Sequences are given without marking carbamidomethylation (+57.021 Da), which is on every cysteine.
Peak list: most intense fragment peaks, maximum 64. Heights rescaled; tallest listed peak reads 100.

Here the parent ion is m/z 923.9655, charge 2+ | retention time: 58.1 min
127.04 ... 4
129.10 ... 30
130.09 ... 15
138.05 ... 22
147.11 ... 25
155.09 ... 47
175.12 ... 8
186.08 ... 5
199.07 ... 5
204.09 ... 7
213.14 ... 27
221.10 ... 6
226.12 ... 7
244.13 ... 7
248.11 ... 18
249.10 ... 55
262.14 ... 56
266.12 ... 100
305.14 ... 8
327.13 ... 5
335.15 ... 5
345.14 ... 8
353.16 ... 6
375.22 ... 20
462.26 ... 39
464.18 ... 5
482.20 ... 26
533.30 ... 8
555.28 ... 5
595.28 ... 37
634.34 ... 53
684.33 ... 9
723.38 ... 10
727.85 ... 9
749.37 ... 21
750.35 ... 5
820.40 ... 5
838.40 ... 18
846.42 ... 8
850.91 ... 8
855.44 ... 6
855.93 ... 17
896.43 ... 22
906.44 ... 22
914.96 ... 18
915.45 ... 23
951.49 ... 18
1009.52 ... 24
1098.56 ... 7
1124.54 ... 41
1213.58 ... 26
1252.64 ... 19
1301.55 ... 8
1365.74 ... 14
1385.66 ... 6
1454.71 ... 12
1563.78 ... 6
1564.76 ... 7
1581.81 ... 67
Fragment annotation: y1-H2O at 129.10 | y1-NH3 at 130.09 | y1 at 147.11 | y2-H2O at 244.13 | b2-H2O at 248.11 | b2-NH3 at 249.10 | y2 at 262.14 | b2 at 266.12 | QSE-H2O internal at 327.13 | b3-H2O at 335.15 | QSE internal at 345.14 | b3 at 353.16 | y3 at 375.22 | y4 at 462.26 | b4-H2O at 464.18 | b4 at 482.20 | y5 at 533.30 | b5 at 595.28 | y6 at 634.34 | b12-H2O++ at 684.33 | b6 at 723.38 | b13-H2O++ at 727.85 | y7 at 749.37 | b7-H2O at 820.40 | b7 at 838.40 | y15-H2O++ at 846.42 | b15++ at 850.91 | y15++ at 855.44 | y8 at 896.43 | precursor-H2O++ at 914.96 | precursor-NH3++ at 915.45 | b8 at 951.49 | y9 at 1009.52 | b9 at 1098.56 | y10 at 1124.54 | b10 at 1213.58 | y11 at 1252.64 | y12 at 1365.74 | b12 at 1385.66 | b13-H2O at 1454.71 | y14-H2O at 1563.78 | y14-NH3 at 1564.76 | y14 at 1581.81
Best hit: HQSELKDIFDTASIDK [0.99]
Modifications: none | Chemical formula: C80H127N21O29 | Precursor mass error: +3.0 ppm | Intensity explained: 82% | Protein's organism: Dreissena polymorpha | Measured neutral mass: 1845.916 Da | Order not fixed by the main ion series: none

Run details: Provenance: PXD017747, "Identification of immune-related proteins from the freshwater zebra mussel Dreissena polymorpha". The sample is from Dreissena polymorpha. The proteins underwent trypsin digestion. Analysis was carried out on Q Exactive HF.